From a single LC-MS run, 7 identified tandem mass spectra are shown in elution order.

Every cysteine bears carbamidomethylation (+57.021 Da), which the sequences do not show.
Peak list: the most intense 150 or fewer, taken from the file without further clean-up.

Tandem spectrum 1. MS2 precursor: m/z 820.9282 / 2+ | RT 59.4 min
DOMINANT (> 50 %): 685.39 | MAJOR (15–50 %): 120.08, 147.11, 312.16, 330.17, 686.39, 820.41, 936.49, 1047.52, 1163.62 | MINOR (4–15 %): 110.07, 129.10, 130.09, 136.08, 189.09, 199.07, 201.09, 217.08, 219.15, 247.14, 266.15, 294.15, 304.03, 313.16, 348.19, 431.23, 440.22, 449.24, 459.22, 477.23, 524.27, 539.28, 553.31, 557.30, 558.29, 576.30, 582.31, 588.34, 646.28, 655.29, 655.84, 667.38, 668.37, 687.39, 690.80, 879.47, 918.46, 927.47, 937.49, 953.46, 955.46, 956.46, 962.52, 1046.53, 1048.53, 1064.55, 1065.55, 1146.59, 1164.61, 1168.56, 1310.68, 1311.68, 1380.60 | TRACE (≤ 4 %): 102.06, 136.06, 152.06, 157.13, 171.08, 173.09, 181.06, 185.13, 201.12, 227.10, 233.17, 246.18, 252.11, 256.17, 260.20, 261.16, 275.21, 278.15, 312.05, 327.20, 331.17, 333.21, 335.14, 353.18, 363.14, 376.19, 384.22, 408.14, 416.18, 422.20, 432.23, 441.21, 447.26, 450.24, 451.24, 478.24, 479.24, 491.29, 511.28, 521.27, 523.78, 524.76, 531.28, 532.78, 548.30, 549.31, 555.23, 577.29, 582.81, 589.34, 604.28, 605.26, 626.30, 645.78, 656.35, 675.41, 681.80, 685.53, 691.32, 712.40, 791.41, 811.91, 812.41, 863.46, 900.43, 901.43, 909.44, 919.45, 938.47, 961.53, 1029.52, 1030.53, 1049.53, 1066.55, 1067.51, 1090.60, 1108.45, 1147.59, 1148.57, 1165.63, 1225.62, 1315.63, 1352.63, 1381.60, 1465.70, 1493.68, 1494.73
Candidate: ESLFVQGGHPPSASVK isolated at M+1
ID confidence: 99%
PTMs: none; Monoisotopic mass: 1638.8366 Da; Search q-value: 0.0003; Measured neutral mass: 1639.842 Da (M+1 peak)
Fragment ions: 685.39 is y(7); 686.39 is y(7) iso1; 936.49 is y(10); 312.16 is b(3)-H2O; 1047.52 is y(11)-NH3; 147.11 is y(1); 120.08 is Imm-F; 330.17 is b(3); 1163.62 is y(12); 937.49 is y(10) iso1; 129.10 is y(1)-H2O; 1064.55 is y(11); 477.23 is b(4); 1048.53 is y(11)-NH3 iso1; 588.34 is y(6); 130.09 is y(1)-NH3; 1046.53 is y(11)-H2O; 199.07 is b(2)-H2O; 217.08 is b(2); 459.22 is b(4)-H2O; 667.38 is y(7)-H2O; 110.07 is Imm-H; 449.24 is a(4); 1065.55 is y(11) iso1; 879.47 is y(9); 1310.68 is y(13); 524.27 is y(11)-NH3++; 219.15 is int(FV-CO); 539.28 is int(PPSASV); 582.31 is y(12)++; 1146.59 is y(12)-NH3; 431.23 is y(9)-H2O++; 927.47 is a(9); 348.19 is int(SLF); 655.84 is y(13)++; 955.46 is b(9); 313.16 is b(3)-H2O iso1; 558.29 is b(5)-H2O; 576.30 is b(5); 440.22 is int(PPSAS); 1311.68 is y(13) iso1; 687.39 is y(7) iso2; 956.46 is b(9) iso1; 189.09 is a(2); 247.14 is int(FV); 524.76 is y(11)-NH3++ iso1; 523.78 is y(11)-H2O++; 331.17 is b(3) iso1; 353.18 is int(PPSA); 233.17 is int(LF-CO); 811.91 is p-NH3++; 582.81 is y(12)++ iso1; 532.78 is y(11)++; 333.21 is y(3); 589.34 is y(6) iso1; 261.16 is int(LF); 478.24 is b(4) iso1; 246.18 is y(2); 548.30 is a(5); 491.29 is y(5); 252.11 is int(GGH); 1147.59 is y(12)-NH3 iso1; 447.26 is int(SLFV); 1049.53 is y(11)-NH3 iso2; 812.41 is p-NH3++ iso1; 102.06 is a(1); 201.12 is int(SL); 549.31 is a(5) iso1; 1066.55 is y(11) iso2

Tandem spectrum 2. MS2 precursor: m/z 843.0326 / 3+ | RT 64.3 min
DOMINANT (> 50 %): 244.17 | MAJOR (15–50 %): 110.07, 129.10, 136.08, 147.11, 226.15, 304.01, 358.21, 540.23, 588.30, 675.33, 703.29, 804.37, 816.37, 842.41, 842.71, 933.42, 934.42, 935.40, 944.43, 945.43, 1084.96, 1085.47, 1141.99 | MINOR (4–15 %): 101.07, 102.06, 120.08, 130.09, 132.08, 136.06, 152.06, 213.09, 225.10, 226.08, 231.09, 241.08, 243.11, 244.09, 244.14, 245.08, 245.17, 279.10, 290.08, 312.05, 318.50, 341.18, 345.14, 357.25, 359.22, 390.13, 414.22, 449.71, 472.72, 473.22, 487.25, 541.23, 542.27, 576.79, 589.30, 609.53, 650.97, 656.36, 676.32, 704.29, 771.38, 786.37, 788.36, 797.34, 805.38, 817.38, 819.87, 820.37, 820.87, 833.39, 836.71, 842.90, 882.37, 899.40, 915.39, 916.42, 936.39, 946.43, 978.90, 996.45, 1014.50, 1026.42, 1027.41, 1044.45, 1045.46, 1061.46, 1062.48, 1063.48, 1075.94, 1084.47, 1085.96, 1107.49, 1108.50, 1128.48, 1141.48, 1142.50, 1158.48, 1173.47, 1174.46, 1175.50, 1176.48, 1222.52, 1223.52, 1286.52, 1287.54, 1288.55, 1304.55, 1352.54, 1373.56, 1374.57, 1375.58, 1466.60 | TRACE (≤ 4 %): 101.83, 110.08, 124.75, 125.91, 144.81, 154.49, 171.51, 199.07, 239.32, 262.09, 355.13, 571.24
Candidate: CEIHYLQYDENQEESTENPK isolated at M+1
ID confidence: 99%
PTMs: only the fixed ones; Monoisotopic mass: 2525.0653 Da; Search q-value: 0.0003; Measured neutral mass: 2526.076 Da (M+1 peak)
Fragment ions: 244.17 is y(2); 804.37 is y(7); 944.43 is b(7); 933.42 is y(8); 675.33 is y(6); 816.37 is b(6); 136.08 is Imm-Y; 703.29 is b(5); 540.23 is b(4); 129.10 is y(1)-H2O; 226.15 is y(2)-H2O; 147.11 is y(1); 358.21 is y(3); 110.07 is Imm-H; 945.43 is b(7) iso1; 934.42 is y(8) iso1; 588.30 is y(5); 1222.52 is b(9); 1287.54 is y(11)-NH3; 245.17 is y(2) iso1; 1044.45 is y(9)-NH3; 226.08 is int(EN-H2O); 487.25 is y(4); 805.38 is y(7) iso1; 817.38 is b(6) iso1; 1107.49 is b(8); 704.29 is b(5) iso1; 915.39 is y(8)-H2O; 290.08 is b(2); 1288.55 is y(11)-NH3 iso1; 243.11 is int(NQ); 541.23 is b(4) iso1; 101.07 is Imm-Q; 341.18 is y(3)-NH3; 245.08 is int(DE); 472.72 is b(7)++; 279.10 is int(YD); 1158.48 is y(10)-NH3; 542.27 is int(HYLQ); 244.09 is int(EN); 1223.52 is b(9) iso1; 130.09 is y(1)-NH3; 797.34 is b(12)++; 786.37 is y(7)-H2O; 473.22 is b(7)++ iso1; 1061.46 is y(9); 102.06 is Imm-E; 1304.55 is y(11); 1045.46 is y(9)-NH3 iso1; 1108.50 is b(8) iso1; 1075.94 is b(17)-H2O++; 414.22 is int(IHY); 345.14 is int(TEN); 589.30 is y(5) iso1; 262.09 is a(2)

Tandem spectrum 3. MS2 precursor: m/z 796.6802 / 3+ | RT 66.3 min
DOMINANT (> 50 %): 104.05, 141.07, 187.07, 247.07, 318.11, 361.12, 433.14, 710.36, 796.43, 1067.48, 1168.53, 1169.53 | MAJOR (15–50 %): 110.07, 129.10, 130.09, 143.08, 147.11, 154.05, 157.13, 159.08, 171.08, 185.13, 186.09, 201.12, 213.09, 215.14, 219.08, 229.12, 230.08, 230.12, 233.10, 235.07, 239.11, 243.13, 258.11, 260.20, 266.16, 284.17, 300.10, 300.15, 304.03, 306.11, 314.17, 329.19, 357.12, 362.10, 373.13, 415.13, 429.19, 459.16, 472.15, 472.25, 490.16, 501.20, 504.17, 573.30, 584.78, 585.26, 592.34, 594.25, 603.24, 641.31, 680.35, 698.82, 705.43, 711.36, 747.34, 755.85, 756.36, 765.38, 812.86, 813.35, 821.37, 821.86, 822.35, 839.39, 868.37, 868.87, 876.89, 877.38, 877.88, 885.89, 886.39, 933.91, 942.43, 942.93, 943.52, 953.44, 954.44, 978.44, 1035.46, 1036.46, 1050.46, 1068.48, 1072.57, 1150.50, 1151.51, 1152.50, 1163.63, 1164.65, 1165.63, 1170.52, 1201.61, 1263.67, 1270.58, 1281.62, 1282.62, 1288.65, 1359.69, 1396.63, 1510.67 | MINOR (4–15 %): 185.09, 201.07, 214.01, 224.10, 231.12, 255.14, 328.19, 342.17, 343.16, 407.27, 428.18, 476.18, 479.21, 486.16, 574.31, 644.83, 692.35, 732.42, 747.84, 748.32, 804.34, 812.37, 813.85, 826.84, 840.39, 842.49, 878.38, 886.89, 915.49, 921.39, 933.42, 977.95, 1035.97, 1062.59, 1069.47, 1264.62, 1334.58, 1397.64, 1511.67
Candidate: ADMDALEMNDLTNNEHTSTHK isolated at M+1
ID confidence: 99%
PTMs: none; Monoisotopic mass: 2386.0165 Da; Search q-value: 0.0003; Measured neutral mass: 2387.019 Da (M+1 peak)
Fragment ions: 318.11 is b(3); 104.05 is Imm-M; 1168.53 is y(10); 247.07 is int(DM); 187.07 is b(2); 433.14 is b(4); 710.36 is y(6); 1067.48 is y(9); 1169.53 is y(10) iso1; 361.12 is int(MND); 573.30 is y(5); 362.10 is int(DMD); 821.37 is y(14)++; 504.17 is b(5); 147.11 is y(1); 953.44 is y(8); 159.08 is a(2); 229.12 is int(DL); 110.07 is Imm-H; 300.15 is int(DAL); 472.25 is y(4); 1151.51 is y(10)-NH3; 129.10 is y(1)-H2O; 755.85 is y(13)++; 243.13 is int(LE); 886.39 is y(15)++ iso1; 219.08 is int(DM-CO); 877.38 is y(15)-NH3++; 284.17 is y(2); 1281.62 is y(11); 885.89 is y(15)++; 1068.48 is y(9) iso1; 812.86 is y(14)-NH3++; 185.13 is int(AL); 877.88 is y(15)-NH3++ iso1; 641.31 is y(11)++; 415.13 is b(4)-H2O; 1282.62 is y(11) iso1; 230.08 is int(ND); 876.89 is y(15)-H2O++; 747.34 is y(13)-NH3++; 130.09 is y(1)-NH3; 942.43 is y(16)++; 813.35 is y(14)-NH3++ iso1; 429.19 is int(DALE); 942.93 is y(16)++ iso1; 239.11 is int(HT); 266.16 is y(2)-H2O; 300.10 is b(3)-H2O; 698.82 is y(12)++; 201.12 is int(DL-CO); 584.78 is y(10)++; 157.13 is int(AL-CO); 933.91 is y(16)-NH3++; 1035.46 is y(18)++; 215.14 is int(LT); 839.39 is y(7); 954.44 is y(8) iso1; 1396.63 is y(12); 1050.46 is y(9)-NH3; 314.17 is int(ALE); 490.16 is int(EMND); 1510.67 is y(13); 813.85 is y(14)-NH3++ iso2; 1511.67 is y(13) iso1; 840.39 is y(7) iso1; 574.31 is y(5) iso1; 1035.97 is y(18)++ iso1; 977.95 is y(17)++; 886.89 is y(15)++ iso2; 1397.64 is y(12) iso1; 933.42 is y(16)-H2O++; 878.38 is y(15)-NH3++ iso2; 486.16 is b(5)-H2O; 476.18 is a(5); 692.35 is y(6)-H2O; 812.37 is y(14)-H2O++

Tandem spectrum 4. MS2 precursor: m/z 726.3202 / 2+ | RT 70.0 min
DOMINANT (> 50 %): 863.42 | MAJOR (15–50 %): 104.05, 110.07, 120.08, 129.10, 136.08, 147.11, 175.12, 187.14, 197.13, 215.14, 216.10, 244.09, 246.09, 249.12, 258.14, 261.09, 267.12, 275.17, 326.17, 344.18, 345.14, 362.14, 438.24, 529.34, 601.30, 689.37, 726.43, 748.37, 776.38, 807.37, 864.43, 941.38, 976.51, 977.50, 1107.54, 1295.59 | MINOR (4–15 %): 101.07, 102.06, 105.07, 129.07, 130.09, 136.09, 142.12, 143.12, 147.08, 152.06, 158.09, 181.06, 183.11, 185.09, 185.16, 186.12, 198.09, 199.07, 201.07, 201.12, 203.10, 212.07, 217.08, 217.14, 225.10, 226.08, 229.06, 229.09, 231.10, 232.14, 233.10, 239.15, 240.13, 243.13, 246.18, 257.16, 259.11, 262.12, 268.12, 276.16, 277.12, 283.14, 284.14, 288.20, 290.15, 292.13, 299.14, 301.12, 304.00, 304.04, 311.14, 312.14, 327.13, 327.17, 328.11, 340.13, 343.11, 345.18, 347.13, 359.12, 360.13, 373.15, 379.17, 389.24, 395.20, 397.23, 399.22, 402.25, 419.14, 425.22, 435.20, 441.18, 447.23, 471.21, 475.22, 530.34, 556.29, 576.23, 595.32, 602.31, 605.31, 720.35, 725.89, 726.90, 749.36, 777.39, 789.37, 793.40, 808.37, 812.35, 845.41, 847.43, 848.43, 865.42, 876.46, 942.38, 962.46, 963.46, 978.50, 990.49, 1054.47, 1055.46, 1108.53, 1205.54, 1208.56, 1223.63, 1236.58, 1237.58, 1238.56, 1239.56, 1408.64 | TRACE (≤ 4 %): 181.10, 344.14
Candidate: MNNEDVFYYQK isolated at M+1
ID confidence: 99%
PTMs: none; Monoisotopic mass: 1449.6235 Da; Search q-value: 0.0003; Measured neutral mass: 1450.626 Da (M+1 peak)
Fragment ions: 129.10 is y(1)-H2O; 104.05 is Imm-M; 258.14 is y(2)-NH3; 120.08 is Imm-F; 438.24 is y(3); 147.11 is y(1); 748.37 is y(5); 136.08 is Imm-Y; 601.30 is y(4); 246.09 is b(2); 275.17 is y(2); 962.46 is y(7); 130.09 is y(1)-NH3; 257.16 is y(2)-H2O; 229.06 is b(2)-NH3; 963.46 is y(7) iso1; 360.13 is b(3); 847.43 is y(6); 1205.54 is y(9); 848.43 is y(6) iso1; 102.06 is Imm-E; 343.11 is b(3)-NH3; 101.07 is Imm-Q

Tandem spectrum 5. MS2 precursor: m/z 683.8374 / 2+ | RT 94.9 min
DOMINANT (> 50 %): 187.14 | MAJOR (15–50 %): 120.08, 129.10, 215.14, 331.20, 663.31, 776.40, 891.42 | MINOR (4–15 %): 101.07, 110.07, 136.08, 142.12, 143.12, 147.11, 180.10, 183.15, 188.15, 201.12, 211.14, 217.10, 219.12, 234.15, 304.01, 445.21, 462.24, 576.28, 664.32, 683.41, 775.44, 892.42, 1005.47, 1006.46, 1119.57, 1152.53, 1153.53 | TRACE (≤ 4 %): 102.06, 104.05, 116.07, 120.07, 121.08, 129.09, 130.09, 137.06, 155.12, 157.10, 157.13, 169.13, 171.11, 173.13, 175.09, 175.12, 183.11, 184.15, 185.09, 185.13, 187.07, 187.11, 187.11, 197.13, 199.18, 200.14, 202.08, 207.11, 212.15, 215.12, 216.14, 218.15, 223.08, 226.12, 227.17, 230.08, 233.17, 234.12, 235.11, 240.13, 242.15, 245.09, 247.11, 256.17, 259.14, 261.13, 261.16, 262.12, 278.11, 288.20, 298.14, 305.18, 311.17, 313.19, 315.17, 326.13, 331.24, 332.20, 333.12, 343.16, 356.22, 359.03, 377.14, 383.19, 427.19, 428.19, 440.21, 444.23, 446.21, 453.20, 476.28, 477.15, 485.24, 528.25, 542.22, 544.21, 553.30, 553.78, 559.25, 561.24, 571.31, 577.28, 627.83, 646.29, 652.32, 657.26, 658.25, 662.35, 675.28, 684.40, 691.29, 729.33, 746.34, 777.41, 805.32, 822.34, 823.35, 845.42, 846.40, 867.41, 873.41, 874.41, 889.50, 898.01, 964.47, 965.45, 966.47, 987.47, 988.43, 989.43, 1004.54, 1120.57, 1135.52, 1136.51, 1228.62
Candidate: TIFNN[Deamidated]LSNMPSK
ID confidence: 99%
PTMs: deamidation on N5; Monoisotopic mass: 1365.6599 Da; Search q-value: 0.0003; Measured neutral mass: 1365.660 Da
Fragment ions: 187.14 is a(2); 120.08 is Imm-F; 331.20 is y(3); 215.14 is b(2); 891.42 is y(8); 663.31 is y(6); 776.40 is y(7); 129.10 is y(1)-H2O; 1152.53 is y(10); 1005.47 is y(9); 462.24 is y(4); 1153.53 is y(10) iso1; 147.11 is y(1); 892.42 is y(8) iso1; 188.15 is a(2) iso1; 576.28 is y(5); 234.15 is y(2); 445.21 is y(4)-NH3; 201.12 is int(LS); 664.32 is y(6) iso1; 777.41 is y(7) iso1; 988.43 is y(9)-NH3; 130.09 is y(1)-NH3; 262.12 is int(FN); 332.20 is y(3) iso1; 874.41 is y(8)-NH3; 1135.52 is y(10)-NH3; 313.19 is y(3)-H2O; 197.13 is b(2)-H2O; 183.11 is int(LS-H2O); 202.08 is int(SN); 173.13 is int(LS-CO); 185.09 is int(PS); 646.29 is y(6)-NH3; 333.12 is int(SNM); 234.12 is int(FN-CO); 559.25 is y(5)-NH3; 121.08 is Imm-F iso1; 343.16 is int(NN[Deamidated]L); 989.43 is y(9)-NH3 iso1; 1136.51 is y(10)-NH3 iso1; 315.17 is int(LSN); 444.23 is y(4)-H2O; 446.21 is int(LSNM); 873.41 is y(8)-H2O; 230.08 is int(NN[Deamidated]); 157.10 is int(PS-CO); 377.14 is int(FNN[Deamidated]); 104.05 is Imm-M

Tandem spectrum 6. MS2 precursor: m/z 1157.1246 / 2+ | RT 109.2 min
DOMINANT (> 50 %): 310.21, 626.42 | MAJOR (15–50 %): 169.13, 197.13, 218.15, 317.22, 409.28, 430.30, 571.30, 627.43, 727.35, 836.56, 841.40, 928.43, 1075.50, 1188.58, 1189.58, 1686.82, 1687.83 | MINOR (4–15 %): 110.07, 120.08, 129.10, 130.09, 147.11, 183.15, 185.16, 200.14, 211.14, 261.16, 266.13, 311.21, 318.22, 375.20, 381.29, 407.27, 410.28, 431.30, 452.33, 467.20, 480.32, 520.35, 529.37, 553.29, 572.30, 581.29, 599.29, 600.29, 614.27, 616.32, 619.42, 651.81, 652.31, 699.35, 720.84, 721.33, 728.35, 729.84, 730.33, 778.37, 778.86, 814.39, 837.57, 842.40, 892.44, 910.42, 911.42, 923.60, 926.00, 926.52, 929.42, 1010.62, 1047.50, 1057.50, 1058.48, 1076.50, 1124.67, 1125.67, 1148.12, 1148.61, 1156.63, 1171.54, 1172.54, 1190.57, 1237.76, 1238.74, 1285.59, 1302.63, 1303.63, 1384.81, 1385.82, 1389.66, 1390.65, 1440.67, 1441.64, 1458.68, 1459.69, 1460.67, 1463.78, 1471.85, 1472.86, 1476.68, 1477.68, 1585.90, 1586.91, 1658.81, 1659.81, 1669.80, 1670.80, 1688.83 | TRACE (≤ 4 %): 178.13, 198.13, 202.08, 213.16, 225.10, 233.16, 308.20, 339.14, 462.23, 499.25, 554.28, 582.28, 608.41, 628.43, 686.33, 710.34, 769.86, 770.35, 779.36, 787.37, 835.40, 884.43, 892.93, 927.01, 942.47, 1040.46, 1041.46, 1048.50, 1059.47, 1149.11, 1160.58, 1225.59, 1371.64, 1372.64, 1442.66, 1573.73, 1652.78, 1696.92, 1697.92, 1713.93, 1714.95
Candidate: IFNSHQNSFINSSPIPVLVAK isolated at M+1
ID confidence: 99%
PTMs: none; Monoisotopic mass: 2311.2325 Da; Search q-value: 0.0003; Measured neutral mass: 2312.235 Da (M+1 peak)
Fragment ions: 626.42 is y(6); 310.21 is int(IPV); 197.13 is int(PV); 430.30 is y(4); 727.35 is b(6); 627.43 is y(6) iso1; 317.22 is y(3); 218.15 is y(2); 1188.58 is b(10); 409.28 is int(PVLV); 571.30 is a(5); 1687.83 is b(15) iso1; 836.56 is y(8); 1686.82 is b(15); 169.13 is int(PV-CO); 1075.50 is b(9); 841.40 is b(7); 1189.58 is b(10) iso1; 928.43 is b(8); 1124.67 is y(11); 1458.68 is b(13)-H2O; 1302.63 is b(11); 599.29 is b(5); 147.11 is y(1); 480.32 is int(PVLVA); 1058.48 is b(9)-NH3; 728.35 is b(6) iso1; 1476.68 is b(13); 1076.50 is b(9) iso1; 1459.69 is b(13)-H2O iso1; 129.10 is y(1)-H2O; 1057.50 is b(9)-H2O; 183.15 is int(PI-CO); 581.29 is b(5)-H2O; 1477.68 is b(13) iso1; 923.60 is y(9); 1010.62 is y(10); 1237.76 is y(12); 1125.67 is y(11) iso1; 1585.90 is y(15); 837.57 is y(8) iso1; 311.21 is int(IPV) iso1; 1303.63 is b(11) iso1; 407.27 is int(PIPV); 910.42 is b(8)-H2O; 110.07 is Imm-H; 1688.83 is b(15) iso2; 1389.66 is b(12); 1669.80 is b(15)-NH3; 1586.91 is y(15) iso1; 1148.12 is p-NH3++; 842.40 is b(7) iso1; 1171.54 is b(10)-NH3; 211.14 is int(PI); 520.35 is int(PIPVL); 600.29 is b(5) iso1; 431.30 is y(4) iso1; 1047.50 is a(9); 778.86 is b(14)-NH3++; 1670.80 is b(15)-NH3 iso1; 200.14 is y(2)-H2O; 1285.59 is b(11)-NH3; 729.84 is b(13)-H2O++; 261.16 is b(2); 1472.86 is y(14) iso1; 120.08 is Imm-F; 1471.85 is y(14); 572.30 is a(5) iso1; 892.44 is b(16)++; 266.13 is int(HQ); 130.09 is y(1)-NH3; 467.20 is int(NSHQ); 1190.57 is b(10) iso2; 185.16 is int(VL-CO); 318.22 is y(3) iso1; 1384.81 is y(13); 410.28 is int(PVLV) iso1; 730.33 is b(13)-NH3++; 651.81 is b(11)++; 529.37 is y(5); 1385.82 is y(13) iso1; 652.31 is b(11)++ iso1; 926.00 is y(17)++; 778.37 is b(14)-H2O++; 375.20 is b(3); 1172.54 is b(10)-NH3 iso1; 619.42 is int(PIPVLV); 233.16 is a(2); 787.37 is b(14)++; 1713.93 is y(16); 225.10 is int(SH); 213.16 is int(VL); 1573.73 is b(14); 1372.64 is b(12)-NH3; 686.33 is b(12)-H2O++; 628.43 is y(6) iso2; 1696.92 is y(16)-NH3; 1160.58 is a(10); 835.40 is b(15)-NH3++; 462.23 is b(4); 308.20 is int(PIP); 198.13 is int(PV) iso1; 202.08 is int(NS); 1697.92 is y(16)-NH3 iso1; 1048.50 is a(9) iso1; 1371.64 is b(12)-H2O; 339.14 is int(NSH); 779.36 is b(14)-NH3++ iso1; 892.93 is b(16)++ iso1; 710.34 is b(6)-NH3

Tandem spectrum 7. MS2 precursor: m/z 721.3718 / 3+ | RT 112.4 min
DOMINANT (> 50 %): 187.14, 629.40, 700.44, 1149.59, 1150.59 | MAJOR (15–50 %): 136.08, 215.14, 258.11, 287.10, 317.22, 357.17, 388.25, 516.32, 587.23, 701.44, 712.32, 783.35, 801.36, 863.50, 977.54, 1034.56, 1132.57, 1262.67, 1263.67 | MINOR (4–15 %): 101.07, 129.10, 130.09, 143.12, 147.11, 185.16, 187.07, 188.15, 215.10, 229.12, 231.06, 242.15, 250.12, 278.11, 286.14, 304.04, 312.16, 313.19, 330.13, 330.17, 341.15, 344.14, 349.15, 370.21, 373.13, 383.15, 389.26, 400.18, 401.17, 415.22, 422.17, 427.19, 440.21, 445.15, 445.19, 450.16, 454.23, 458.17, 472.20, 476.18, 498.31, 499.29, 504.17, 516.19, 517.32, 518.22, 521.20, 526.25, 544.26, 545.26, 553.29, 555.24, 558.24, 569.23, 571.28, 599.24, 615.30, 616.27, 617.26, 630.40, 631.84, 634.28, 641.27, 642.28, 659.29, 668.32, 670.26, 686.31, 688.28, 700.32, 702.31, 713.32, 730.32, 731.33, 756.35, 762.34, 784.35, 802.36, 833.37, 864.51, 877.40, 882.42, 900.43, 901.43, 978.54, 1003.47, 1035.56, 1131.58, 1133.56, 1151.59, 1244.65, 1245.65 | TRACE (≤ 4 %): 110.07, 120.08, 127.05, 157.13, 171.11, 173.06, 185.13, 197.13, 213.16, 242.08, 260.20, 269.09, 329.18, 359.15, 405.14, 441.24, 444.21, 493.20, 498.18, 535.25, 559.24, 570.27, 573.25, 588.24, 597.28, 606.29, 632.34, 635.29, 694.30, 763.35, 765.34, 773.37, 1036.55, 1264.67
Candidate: TLDDVDAAVIN[Deamidated]GNYALQAGLK
ID confidence: 90%
PTMs: deamidation on N11; Monoisotopic mass: 2161.0903 Da; Measured neutral mass: 2161.094 Da
Fragment ions: 1149.59 is y(11); 187.14 is a(2); 700.44 is y(7); 1150.59 is y(11) iso1; 629.40 is y(6); 388.25 is y(4); 1262.67 is y(12); 136.08 is Imm-Y; 783.35 is b(8)-H2O; 516.32 is y(5); 863.50 is y(8); 801.36 is b(8); 215.14 is b(2); 1263.67 is y(12) iso1; 1034.56 is y(10); 258.11 is int(DAA); 701.44 is y(7) iso1; 287.10 is int(N[Deamidated]GN); 317.22 is y(3); 1132.57 is y(11)-NH3; 712.32 is b(7)-H2O; 357.17 is int(VDAA); 977.54 is y(9); 499.29 is y(5)-NH3; 730.32 is b(7); 630.40 is y(6) iso1; 1035.56 is y(10) iso1; 784.35 is b(8)-H2O iso1; 147.11 is y(1); 450.16 is int(N[Deamidated]GNY); 330.13 is int(DDV); 1151.59 is y(11) iso2; 864.51 is y(8) iso1; 445.19 is b(4); 659.29 is b(6); 900.43 is b(9); 802.36 is b(8) iso1; 882.42 is b(9)-H2O; 631.84 is y(12)++; 185.16 is int(VI-CO); 242.15 is int(LQ); 129.10 is y(1)-H2O; 330.17 is b(3); 526.25 is b(5)-H2O; 978.54 is y(9) iso1; 641.27 is b(6)-H2O; 544.26 is b(5); 427.19 is b(4)-H2O; 187.07 is int(DA); 286.14 is int(VDA); 1245.65 is y(12)-NH3; 313.19 is int(ALQ); 101.07 is Imm-Q; 344.14 is int(LDD); 713.32 is b(7)-H2O iso1; 130.09 is y(1)-NH3; 215.10 is int(DV); 143.12 is int(AV-CO); 389.26 is y(4) iso1; 231.06 is int(DD); 901.43 is b(9) iso1; 400.18 is int(IN[Deamidated]GN); 188.15 is a(2) iso1; 731.33 is b(7) iso1; 349.15 is int(NYA); 312.16 is b(3)-H2O; 229.12 is int(LD); 250.12 is int(NY-CO); 278.11 is int(NY); 370.21 is int(LQAG); 642.28 is b(6)-H2O iso1; 260.20 is y(2); 173.06 is int(N[Deamidated]G); 185.13 is int(AL); 213.16 is int(VI); 773.37 is a(8); 632.34 is y(12)++ iso1; 171.11 is int(AV); 197.13 is b(2)-H2O; 157.13 is int(AL-CO); 1264.67 is y(12) iso2

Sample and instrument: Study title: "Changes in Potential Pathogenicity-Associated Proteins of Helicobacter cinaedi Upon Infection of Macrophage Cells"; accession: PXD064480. The analysed material came from Helicobacter cinaedi CCUG 18818 = ATCC BAA-847. The protease here was trypsin. Measurements were performed with Q Exactive HF as the instrument.